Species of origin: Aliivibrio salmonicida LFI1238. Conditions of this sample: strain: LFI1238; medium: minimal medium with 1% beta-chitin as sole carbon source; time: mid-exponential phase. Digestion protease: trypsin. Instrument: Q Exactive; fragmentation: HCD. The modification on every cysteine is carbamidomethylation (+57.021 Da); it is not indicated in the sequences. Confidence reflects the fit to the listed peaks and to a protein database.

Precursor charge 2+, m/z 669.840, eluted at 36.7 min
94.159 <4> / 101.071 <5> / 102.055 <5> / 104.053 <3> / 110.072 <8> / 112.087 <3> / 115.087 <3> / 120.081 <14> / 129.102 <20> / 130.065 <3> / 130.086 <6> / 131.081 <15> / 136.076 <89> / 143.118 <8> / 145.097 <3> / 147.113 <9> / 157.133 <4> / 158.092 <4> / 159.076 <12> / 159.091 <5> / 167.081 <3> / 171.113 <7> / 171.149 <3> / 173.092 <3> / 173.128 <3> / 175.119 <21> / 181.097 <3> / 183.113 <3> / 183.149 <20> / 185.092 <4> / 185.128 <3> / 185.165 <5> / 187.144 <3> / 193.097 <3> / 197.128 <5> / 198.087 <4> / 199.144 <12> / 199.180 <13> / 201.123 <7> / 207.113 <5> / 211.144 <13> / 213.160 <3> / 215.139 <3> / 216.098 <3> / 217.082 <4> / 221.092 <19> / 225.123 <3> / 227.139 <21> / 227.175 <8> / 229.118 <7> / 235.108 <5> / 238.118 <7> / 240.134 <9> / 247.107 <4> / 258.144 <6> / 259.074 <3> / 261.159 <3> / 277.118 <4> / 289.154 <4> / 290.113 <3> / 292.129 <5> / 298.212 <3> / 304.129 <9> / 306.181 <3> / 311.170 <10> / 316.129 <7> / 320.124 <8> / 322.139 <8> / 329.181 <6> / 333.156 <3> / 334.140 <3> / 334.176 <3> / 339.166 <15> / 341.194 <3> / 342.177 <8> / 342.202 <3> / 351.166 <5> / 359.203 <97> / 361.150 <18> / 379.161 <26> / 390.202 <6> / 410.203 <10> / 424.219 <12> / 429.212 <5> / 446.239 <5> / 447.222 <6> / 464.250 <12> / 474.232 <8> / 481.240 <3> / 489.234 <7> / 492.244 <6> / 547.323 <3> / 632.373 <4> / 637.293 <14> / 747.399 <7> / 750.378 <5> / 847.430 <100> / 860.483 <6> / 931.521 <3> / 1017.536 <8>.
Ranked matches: {"SAYGLPIYDPSR": 0.99}
Explained intensity: 61%; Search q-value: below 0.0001; Species: Aliivibrio salmonicida
What each peak is: y1 = 175.119, y3 = 359.203, y4 = 474.232, y5 = 637.293, y6 = 750.378, y7 = 847.430, y7 2+ = 424.219, y9 = 1017.536, b2 = 159.076, b3 = 322.139, b4 = 379.161, b5 = 492.244, y1-NH3 = 158.092, y3-H2O = 341.194, y3-NH3 = 342.177, b3-H2O = 304.129, b4-H2O = 361.150, a2 = 131.081, a4 = 351.166, a5 = 464.250, int GL-CO = 143.118, int PS-H2O = 167.081, int GL = 171.113, int LP-CO = 183.149, int PS = 185.092, int YG-CO = 193.097, int AY-CO = 207.113, int LP = 211.144, int YG = 221.092, int AY = 235.108, int AYG = 292.129, int YGL = 334.176, int PIYD = 489.234, R-NH3 immonium = 112.087, Y immonium = 136.076